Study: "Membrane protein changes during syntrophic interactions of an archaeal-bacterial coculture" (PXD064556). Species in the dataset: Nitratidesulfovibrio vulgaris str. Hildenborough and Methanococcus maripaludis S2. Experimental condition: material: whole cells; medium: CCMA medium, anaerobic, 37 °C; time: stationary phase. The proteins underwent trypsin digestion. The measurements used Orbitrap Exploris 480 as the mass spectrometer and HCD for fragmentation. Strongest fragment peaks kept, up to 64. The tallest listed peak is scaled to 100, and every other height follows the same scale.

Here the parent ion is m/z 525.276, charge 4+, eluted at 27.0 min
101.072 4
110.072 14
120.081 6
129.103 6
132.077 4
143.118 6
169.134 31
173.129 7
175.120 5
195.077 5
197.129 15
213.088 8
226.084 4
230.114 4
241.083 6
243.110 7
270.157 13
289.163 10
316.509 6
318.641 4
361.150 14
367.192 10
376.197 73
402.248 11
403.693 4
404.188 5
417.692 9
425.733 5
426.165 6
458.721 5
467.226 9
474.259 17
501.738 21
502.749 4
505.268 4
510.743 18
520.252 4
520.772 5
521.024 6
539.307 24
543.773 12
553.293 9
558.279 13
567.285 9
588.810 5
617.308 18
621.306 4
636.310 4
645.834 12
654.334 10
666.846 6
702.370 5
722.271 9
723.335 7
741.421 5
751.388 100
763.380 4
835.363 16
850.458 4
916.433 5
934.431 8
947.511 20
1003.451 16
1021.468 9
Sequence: QEADTHGLVSLPVPDHLGGR
Reliability: 0.90
Runners-up: n/a
Modifications: none
Explained intensity: 70%
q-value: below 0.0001
Source protein: Glucose-6-phosphate isomerase (pgi, Q725H4)
Residues: 179-198
Species: Nitratidesulfovibrio vulgaris
Precursor neutral mass: 2097.075 Da
Labelled peaks:
| m/z | ion |
|---|---|
| 101.072 | a1 |
| 110.072 | immonium H |
| 169.134 | int(PV-CO) |
| 175.120 | y1 |
| 197.129 | int(PV) |
| 213.088 | int(PD) |
| 230.114 | a2 |
| 241.083 | b2-NH3 |
| 270.157 | y5++ |
| 289.163 | y3 |
| 316.509 | y9+++ |
| 361.150 | b7-H2O++ |
| 367.192 | y7-H2O++ |
| 376.197 | y7++ |
| 402.248 | y4 |
| 417.692 | b8-H2O++ |
| 425.733 | y8++ |
| 426.165 | b4-H2O |
| 467.226 | b9-H2O++ |
| 474.259 | y9++ |
| 510.743 | b10-H2O++ |
| 520.252 | int(PDHLG) |
| 520.772 | parent-H2O++++ |
| 521.024 | parent-H2O++++ 13C |
| 539.307 | y5 |
| 567.285 | b11-H2O++ |
| 654.334 | y6 |
| 722.271 | b7-NH3 |
| 751.388 | y7 |
| 835.363 | b8-NH3 |
| 850.458 | y8 |
| 934.431 | b9-NH3 |
| 947.511 | y9 |
| 1021.468 | b10-NH3 |